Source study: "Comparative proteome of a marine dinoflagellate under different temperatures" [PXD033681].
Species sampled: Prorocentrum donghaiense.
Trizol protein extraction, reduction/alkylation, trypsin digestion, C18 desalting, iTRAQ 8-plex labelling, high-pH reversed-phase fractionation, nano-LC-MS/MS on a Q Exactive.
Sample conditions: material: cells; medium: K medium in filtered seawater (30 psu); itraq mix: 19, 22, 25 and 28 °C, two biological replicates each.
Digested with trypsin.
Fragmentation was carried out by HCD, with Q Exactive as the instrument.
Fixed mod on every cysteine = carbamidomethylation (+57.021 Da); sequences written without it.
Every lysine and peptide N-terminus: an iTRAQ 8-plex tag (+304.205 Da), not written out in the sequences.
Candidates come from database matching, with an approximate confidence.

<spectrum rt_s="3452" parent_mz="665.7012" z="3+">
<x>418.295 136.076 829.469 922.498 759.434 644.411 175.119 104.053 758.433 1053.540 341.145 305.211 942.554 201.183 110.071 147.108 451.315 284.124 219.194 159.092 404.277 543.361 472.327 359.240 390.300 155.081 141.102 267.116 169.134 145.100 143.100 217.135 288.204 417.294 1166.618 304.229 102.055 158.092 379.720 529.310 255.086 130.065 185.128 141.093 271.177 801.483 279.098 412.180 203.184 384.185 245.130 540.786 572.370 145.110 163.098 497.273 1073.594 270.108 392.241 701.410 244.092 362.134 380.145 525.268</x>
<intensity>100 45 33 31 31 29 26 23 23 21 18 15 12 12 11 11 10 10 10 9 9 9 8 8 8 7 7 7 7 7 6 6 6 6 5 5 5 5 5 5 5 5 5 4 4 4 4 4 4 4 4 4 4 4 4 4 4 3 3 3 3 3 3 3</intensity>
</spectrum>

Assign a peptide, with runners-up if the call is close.
LPGEGALMYDTALALR (prob. 0.99)

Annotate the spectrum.
immonium E 102.055, immonium M 104.053, immonium Y 136.076, PG internal 155.081, y1-NH3 158.092, y1 175.119, AL internal 185.128, LM-CO internal 217.135, GEG internal 244.092, LM internal 245.130, y2-NH3 271.177, YD internal 279.098, PGE internal 284.124, y2 288.204, tag ion 305.211, PGEG internal 341.145, y3 359.240, YDT-H2O internal 362.134, YDT internal 380.145, a1 390.300, PGEGA internal 412.180, b1 418.295, y4 472.327, PGEGAL internal 525.268, y5 543.361, b3 572.370, y6 644.411, b4 701.410, b5 758.433, y7 759.434, b6 829.469, y8 922.498, b7 942.554, y9 1053.540, b8 1073.594, y10 1166.618

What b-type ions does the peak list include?
b1, b3, b4, b5, b6, b7 and b8.

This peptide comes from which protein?
phosphoribosylformylglycinamidine synthase (PCOR1329_LOCUS81855, A0ABN9Y5B3, Prorocentrum cordatum), residues 780 to 795; it is shared, with other genes numbering 1.